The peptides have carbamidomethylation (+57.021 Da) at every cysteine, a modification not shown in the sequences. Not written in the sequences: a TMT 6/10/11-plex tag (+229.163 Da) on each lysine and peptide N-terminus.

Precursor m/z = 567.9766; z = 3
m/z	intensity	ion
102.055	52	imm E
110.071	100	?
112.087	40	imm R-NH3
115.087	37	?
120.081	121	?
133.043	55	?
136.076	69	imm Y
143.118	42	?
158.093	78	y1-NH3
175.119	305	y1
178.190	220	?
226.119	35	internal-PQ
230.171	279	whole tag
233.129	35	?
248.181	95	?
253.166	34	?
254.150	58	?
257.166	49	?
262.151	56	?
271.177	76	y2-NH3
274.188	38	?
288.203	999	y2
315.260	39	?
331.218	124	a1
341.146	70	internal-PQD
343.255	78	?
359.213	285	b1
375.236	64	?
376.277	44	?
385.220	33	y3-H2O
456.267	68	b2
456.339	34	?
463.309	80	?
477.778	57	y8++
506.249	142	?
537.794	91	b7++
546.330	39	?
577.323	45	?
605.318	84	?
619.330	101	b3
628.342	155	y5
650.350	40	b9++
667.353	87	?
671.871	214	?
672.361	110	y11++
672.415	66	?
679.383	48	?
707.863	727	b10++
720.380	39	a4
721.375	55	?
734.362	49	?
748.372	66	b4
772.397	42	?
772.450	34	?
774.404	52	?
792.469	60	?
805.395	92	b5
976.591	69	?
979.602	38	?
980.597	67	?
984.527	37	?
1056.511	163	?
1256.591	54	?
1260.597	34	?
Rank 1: EPYEGLRPQDLR (firm)
Molecular formula: C72[13C]4H121N20[15N]O23
Precursor mass error: +1.8 ppm
Share of listed intensity explained: 59%
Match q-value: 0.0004
Protein: Ankyrin repeat and IBR domain-containing protein 1 (ANKIB1, Q9P2G1)

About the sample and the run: The sample was taken from Homo sapiens. The protein sample was treated with trypsin for digestion. Spectra from Q Exactive, fragmentation method HCD.